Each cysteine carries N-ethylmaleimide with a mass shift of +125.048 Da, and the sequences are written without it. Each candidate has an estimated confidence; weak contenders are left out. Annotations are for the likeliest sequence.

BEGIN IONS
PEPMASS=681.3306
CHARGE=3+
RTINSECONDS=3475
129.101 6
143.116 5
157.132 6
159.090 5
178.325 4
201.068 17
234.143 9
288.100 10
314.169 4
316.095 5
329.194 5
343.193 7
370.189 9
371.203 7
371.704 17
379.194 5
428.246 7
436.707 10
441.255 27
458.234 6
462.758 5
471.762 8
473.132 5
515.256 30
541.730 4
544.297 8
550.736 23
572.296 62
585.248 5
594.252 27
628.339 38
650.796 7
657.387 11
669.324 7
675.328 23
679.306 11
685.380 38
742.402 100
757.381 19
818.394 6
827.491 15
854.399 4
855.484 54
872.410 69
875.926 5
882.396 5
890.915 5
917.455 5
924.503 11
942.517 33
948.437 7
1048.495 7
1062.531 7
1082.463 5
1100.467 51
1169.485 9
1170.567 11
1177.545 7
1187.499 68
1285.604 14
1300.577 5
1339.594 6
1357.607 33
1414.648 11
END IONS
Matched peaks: 129.101 (y1-18), 234.143 (y2), 288.100 (internal-SC-28), 316.095 (internal-SC), 343.193 (b6^2+), 370.189 (y7-18^2+), 371.203 (y3), 371.704 (b7^2+), 379.194 (y7^2+), 428.246 (b8^2+), 436.707 (y8^2+), 441.255 (b4), 458.234 (y4), 462.758 (b9-18^2+), 471.762 (b9^2+), 473.132 (internal-CN(deam)E), 515.256 (y5), 541.730 (y9-18^2+), 544.297 (a5), 550.736 (y9^2+), 572.296 (b5), 585.248 (y10-18^2+), 594.252 (y10^2+), 628.339 (y6), 650.796 (y11^2+), 657.387 (a6), 675.328 (parent-18^3+), 679.306 (y12^2+), 685.380 (b6), 742.402 (b7), 757.381 (y7), 827.491 (a8), 854.399 (y8-18), 855.484 (b8), 872.410 (y8), 924.503 (b9-18), 942.517 (b9), 948.437 (b17^2+), 1082.463 (y9-18), 1100.467 (y9), 1169.485 (y10-18), 1170.567 (b10), 1187.499 (y10), 1285.604 (b11), 1300.577 (y11), 1339.594 (y12-18), 1357.607 (y12), 1414.648 (b12)
ID: RGVQMIGLSCN(deam)ELGSHSK
Confidence: 99%
Elemental formula: C84H140N26O29S2; Calculated mass: 2040.9721 Da; Precursor error: -1.0 ppm; Matched intensity: 90%; Backbone bonds with an ion: 14 of 17; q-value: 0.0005; Order taken from the database: R1-Q4

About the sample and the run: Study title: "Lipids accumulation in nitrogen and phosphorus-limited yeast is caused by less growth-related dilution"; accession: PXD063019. Species listed for the study: Yarrowia lipolytica and Rhodotorula toruloides. Sample conditions: strain: IFO0880; material: cells; method: label-free data-dependent acquisition, Orbitrap Fusion Lumos. Proteins were proteolysed with trypsin. The fragments were produced by HCD.